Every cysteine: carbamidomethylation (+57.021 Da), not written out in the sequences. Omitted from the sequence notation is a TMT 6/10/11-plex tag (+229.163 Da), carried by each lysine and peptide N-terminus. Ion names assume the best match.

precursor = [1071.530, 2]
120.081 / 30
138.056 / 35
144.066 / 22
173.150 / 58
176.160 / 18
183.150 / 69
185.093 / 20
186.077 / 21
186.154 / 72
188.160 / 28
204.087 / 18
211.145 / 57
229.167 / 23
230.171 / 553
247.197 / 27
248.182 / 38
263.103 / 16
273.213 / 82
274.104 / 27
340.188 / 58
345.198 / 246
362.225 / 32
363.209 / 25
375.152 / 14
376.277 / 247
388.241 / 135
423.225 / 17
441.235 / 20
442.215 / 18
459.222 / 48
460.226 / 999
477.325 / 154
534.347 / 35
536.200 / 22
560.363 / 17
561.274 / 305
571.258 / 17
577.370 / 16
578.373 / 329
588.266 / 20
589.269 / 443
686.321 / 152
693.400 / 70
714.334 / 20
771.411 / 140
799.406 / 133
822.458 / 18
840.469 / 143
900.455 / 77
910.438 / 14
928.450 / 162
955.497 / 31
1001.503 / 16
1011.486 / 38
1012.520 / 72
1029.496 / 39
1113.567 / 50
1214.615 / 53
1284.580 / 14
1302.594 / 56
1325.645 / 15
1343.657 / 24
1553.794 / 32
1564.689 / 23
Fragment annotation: imm(F) 120.081 | int PL-28 183.150 | int PL 211.145 | cleaved tag 230.171 | int DF 263.103 | int TGD 274.104 | int EPL 340.188 | b1 345.198 | int TTGD 375.152 | y1 376.277 | int PLET 441.235 | b2-18 442.215 | b2 460.226 | y2 477.325 | y3-18 560.363 | a3 561.274 | b3-18 571.258 | y3 578.373 | b3 589.269 | b4 686.321 | y4 693.400 | a5 771.411 | b5 799.406 | y5-18 822.458 | y5 840.469 | a6 900.455 | b6-18 910.438 | b6 928.450 | y6 955.497 | a7 1001.503 | b7-18 1011.486 | y7 1012.520 | b7 1029.496 | y8 1113.567 | y9 1214.615 | b10-18 1284.580 | b10 1302.594 | y10-18 1325.645 | y10 1343.657 | y12 1553.794 | b12 1564.689
What it could be:
* DDEPLETTGDFN(deam)TTK: 0.99
Modified residues: deamidation on N12
Elemental formula: C86[13C]8H146N18[15N]2O36
Calculated monoisotopic mass: 2141.0418 Da
Share of listed intensity explained: 86%
Bonds covered: 14 of 14
Protein: Embigin (Emb, P21995)
Position in protein: 107-121
Organism: Mus musculus
Residues the ladder does not order: none

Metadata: The sample was taken from Mus musculus. Conditions of this sample: strain: C57BL/6J; material: pancreatic islets.